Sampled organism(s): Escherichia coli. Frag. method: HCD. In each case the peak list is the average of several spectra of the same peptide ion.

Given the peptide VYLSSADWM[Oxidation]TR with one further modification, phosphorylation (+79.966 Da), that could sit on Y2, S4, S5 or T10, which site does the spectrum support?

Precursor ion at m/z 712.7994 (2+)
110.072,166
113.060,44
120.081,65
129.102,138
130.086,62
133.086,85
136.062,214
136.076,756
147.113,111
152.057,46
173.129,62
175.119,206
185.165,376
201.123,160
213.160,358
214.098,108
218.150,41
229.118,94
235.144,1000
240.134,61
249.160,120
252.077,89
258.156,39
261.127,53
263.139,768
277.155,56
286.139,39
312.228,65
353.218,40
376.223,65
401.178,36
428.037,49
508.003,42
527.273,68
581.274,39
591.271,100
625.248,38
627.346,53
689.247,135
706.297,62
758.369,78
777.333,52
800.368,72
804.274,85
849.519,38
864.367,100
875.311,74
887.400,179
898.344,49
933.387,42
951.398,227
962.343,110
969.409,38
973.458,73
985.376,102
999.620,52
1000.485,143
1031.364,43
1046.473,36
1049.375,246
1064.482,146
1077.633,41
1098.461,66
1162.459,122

It sits on T10: VYLSSADWM[Oxidation]T[Phospho]R. The site that agrees with y4 at 689.247, y5 at 804.274 and y6 at 875.311 is T10 and not S5. Ion evidence (y4 at 689.247, y5 at 804.274 and y7 at 962.343) fits T10, not S4. T10, not Y2, is consistent with b2 at 263.139, y4 at 689.247 and y8 at 1049.375.

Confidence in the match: highly likely
Other possibilities: VYLSSADW[Oxidation]MT[Phospho]R [less likely]
Marked peaks for the leading candidate:
- 235.144: a2
- 263.139: b2
- 136.076: Imm-Y
- 1049.375: y8
- 951.398: y8-H3PO4
- 175.119: y1
- 201.123: int. LS
- 1064.482: y9-H3PO4
- 689.247: y4
- 1162.459: y9
- 249.160: int. YL-CO
- 962.343: y7
- 985.376: y8-CH4SO
- 591.271: y4-H3PO4
- 864.367: y7-H3PO4
- 804.274: y5
- 875.311: y6
- 1098.461: y9-CH4SO
- 376.223: b3
- 173.129: int. LS-CO
- 706.297: y5-H3PO4
- 277.155: int. YL
- 777.333: y6-H3PO4
- 898.344: y7-CH4SO
- 1031.364: y8-H2O
- 258.156: y2-H3PO4
- 625.248: y4-CH4SO